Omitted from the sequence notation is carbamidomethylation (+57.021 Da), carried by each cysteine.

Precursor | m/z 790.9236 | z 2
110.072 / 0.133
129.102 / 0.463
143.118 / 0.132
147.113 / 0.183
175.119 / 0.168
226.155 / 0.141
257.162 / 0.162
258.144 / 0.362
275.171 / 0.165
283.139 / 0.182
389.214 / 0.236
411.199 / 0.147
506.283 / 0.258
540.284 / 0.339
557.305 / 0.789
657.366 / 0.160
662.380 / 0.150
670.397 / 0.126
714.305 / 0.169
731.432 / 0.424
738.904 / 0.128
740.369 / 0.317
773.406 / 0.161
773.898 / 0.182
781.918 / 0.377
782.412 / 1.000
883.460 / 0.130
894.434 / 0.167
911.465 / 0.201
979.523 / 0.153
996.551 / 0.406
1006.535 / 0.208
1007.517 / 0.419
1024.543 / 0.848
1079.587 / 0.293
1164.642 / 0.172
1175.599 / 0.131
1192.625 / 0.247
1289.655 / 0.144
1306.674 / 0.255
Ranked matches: {"QAESERPILPANQK": 0.90}
PTMs: none
Precursor mass error: +0.5 ppm
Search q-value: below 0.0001
Protein: Microprocessor complex subunit DGCR8 (DGCR8, Q8WYQ5)
Protein positions: 475-488
Protein's organism: Homo sapiens
Residues whose order the peaks leave open: Q1-I8, P10-A11
Ions assigned:
110.072 / 0.133 (?)
129.102 / 0.463 (y1-H2O)
143.118 / 0.132 (?)
147.113 / 0.183 (y1)
175.119 / 0.168 (?)
226.155 / 0.141 (?)
257.162 / 0.162 (y2-H2O)
258.144 / 0.362 (y2-NH3)
275.171 / 0.165 (y2)
283.139 / 0.182 (internal PAN)
389.214 / 0.236 (y3)
411.199 / 0.147 (internal PANQ)
506.283 / 0.258 (?)
540.284 / 0.339 (?)
557.305 / 0.789 (y5)
657.366 / 0.160 (?)
662.380 / 0.150 (?)
670.397 / 0.126 (?)
714.305 / 0.169 (?)
731.432 / 0.424 (?)
738.904 / 0.128 (?)
740.369 / 0.317 (?)
773.406 / 0.161 (?)
773.898 / 0.182 (?)
781.918 / 0.377 (p-H2O^2)
782.412 / 1.000 (p-NH3^2)
883.460 / 0.130 (a8)
894.434 / 0.167 (b8-NH3)
911.465 / 0.201 (b8)
979.523 / 0.153 (?)
996.551 / 0.406 (a9)
1006.535 / 0.208 (b9-H2O)
1007.517 / 0.419 (b9-NH3)
1024.543 / 0.848 (b9)
1079.587 / 0.293 (?)
1164.642 / 0.172 (a11)
1175.599 / 0.131 (b11-NH3)
1192.625 / 0.247 (b11)
1289.655 / 0.144 (b12-NH3)
1306.674 / 0.255 (b12)

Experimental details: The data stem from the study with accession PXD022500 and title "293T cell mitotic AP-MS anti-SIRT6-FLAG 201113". Species: Homo sapiens. The sample: strain: HEK293T; material: cells; treatment: paclitaxel (mitotic arrest); time: mitosis; medium: DMEM with 10% fetal bovine serum; extract: anti-FLAG immunoprecipitation, in-gel digest. The proteins underwent trypsin digestion. The peptide ions were fragmented by HCD; the mass spectrometer was Q Exactive HF.